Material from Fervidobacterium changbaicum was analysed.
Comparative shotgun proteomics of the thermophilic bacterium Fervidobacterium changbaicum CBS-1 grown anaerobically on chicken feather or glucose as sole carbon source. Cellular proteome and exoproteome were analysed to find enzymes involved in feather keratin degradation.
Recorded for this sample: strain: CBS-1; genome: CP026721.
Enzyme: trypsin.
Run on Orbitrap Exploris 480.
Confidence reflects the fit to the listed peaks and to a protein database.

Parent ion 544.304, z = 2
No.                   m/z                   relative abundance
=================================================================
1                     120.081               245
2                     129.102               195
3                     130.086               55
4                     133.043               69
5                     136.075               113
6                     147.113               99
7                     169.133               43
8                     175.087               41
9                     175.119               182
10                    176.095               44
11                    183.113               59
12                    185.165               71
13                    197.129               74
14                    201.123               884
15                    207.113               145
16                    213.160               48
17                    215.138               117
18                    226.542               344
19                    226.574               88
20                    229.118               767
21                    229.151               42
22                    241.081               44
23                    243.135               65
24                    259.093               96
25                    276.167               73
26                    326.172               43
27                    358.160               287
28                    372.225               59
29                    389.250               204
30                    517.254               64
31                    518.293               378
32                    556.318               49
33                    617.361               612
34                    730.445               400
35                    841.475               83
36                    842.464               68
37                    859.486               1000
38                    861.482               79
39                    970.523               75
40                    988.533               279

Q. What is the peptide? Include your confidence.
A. VEEIVELTR
Estimated probability: 99%

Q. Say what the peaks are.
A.
175.119 y1
185.165 int IV-CO
197.129 int LT-H2O
201.123 a2
213.160 int IV
215.138 int LT
229.118 b2
241.081 int EE-H2O
243.135 int EI
259.093 int EE
276.167 y2
358.160 b3
372.225 y3-NH3
389.250 y3
518.293 y4
617.361 y5
730.445 y6
841.475 y7-H2O
842.464 y7-NH3
859.486 y7
970.523 y8-H2O
988.533 y8

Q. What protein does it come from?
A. nicotinate phosphoribosyltransferase (CBS1_02950, A0ABX5QU74), residues 100 to 108.

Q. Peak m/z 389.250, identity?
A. You are looking at y3 at m/z 389.250, which corresponds to the last 3 residues (LTR), charge 1+.

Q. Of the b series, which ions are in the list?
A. b2 and b3.

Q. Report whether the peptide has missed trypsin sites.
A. The peptide contains none.